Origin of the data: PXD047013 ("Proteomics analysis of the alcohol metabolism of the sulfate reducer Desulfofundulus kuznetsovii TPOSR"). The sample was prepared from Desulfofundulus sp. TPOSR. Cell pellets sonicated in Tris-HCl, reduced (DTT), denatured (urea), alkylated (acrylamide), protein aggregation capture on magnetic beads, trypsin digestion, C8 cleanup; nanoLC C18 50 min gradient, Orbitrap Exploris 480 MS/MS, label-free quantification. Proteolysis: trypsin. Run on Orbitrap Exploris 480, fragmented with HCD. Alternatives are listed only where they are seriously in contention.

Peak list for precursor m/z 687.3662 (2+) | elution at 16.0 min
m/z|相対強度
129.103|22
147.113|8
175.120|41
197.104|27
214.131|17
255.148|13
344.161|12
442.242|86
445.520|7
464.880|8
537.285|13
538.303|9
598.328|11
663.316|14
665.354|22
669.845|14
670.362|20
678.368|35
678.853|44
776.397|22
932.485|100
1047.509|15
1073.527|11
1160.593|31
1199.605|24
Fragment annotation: [(175.120, "y1"), (197.104, "b2-NH3"), (214.131, "b2"), (344.161, "y3-NH3"), (442.242, "b4"), (598.328, "b6"), (663.316, "y6"), (678.853, "precursor-NH3++"), (776.397, "y7"), (932.485, "y9"), (1047.509, "y10"), (1160.593, "y11"), (1199.605, "b12")]
Assignment: GRLDGVINTSGER
Estimated probability: 99%
Alternative assignments: -
Chemical formula: C55H96N20O21 | Calculated mass: 1372.7059 Da | Precursor mass error: +8.7 ppm | Share of listed intensity explained: 71% | Bond coverage: 6 of 12 | Termini: one end was not made by the enzyme | Order taken from the database: G1-R2, G5-V6, N8-E12